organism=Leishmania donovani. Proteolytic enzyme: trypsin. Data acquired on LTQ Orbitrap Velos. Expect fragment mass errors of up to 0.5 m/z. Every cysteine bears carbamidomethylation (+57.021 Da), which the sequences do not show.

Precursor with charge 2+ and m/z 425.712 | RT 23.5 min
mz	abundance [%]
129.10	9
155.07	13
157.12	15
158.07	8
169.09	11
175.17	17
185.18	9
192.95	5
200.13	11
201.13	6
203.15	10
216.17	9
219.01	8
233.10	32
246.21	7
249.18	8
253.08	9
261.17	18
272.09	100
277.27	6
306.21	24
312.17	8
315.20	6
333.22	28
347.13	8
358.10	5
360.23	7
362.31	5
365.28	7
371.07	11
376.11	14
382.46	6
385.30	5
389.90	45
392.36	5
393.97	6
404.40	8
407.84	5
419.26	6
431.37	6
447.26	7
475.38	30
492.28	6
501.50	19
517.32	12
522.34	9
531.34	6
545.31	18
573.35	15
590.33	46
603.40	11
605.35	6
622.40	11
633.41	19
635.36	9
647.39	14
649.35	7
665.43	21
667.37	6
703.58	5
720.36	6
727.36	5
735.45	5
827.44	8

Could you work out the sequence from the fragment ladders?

The precursor m/z of 425.712 at charge 2+ translates to a neutral mass of 849.409 Da.

y ladder, starting at 19.018 for water plus a proton, read from the C-terminus:
y1 175.17: +156.15 = R
y2 246.21: +71.04 = A
y3 333.22: +87.01 = S
y4 404.40: +71.18 = A
y5 475.38: +70.98 = A
y6 590.33: +114.95 = D
From the final y ion to the full peptide (MH+): 260.09 = perhaps E + M, or F + L/I, or L/I + M(+15.99), or P + Y (order unknown)

The b ladder begins at 1.007 (a proton) and is read from the N-terminus:
b2 261.17: +260.16 = perhaps E + M, or F + L/I, or L/I + M(+15.99), or P + Y (order unknown)
b3 376.11: +114.94 = D
b4 447.26: +71.15 = A
b6 605.35: +158.09 = perhaps A + S, or G + T (order unknown)
(MH+ - H2O) less the final b ion: 227.06 = perhaps A + R, or K/Q + V, or L/I + N (order unknown)

What the steps support is [gap 260.16]DAASAR; they leave the rest open.

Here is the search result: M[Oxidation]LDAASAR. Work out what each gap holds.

The gap of 260.16 is M[Oxidation]L, calculated 260.119.
The peptide's calculated mass is 849.401 Da.

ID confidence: 0.99
Identified fragments:
157.12: y(1)-H2O
175.17: y(1)
233.10: a(2)
246.21: y(2)
261.17: b(2)
315.20: y(3)-H2O
333.22: y(3)
358.10: b(3)-H2O
376.11: b(3)
404.40: y(4)
419.26: a(4)
447.26: b(4)
475.38: y(5)
573.35: y(6)-NH3
590.33: y(6)
605.35: b(6)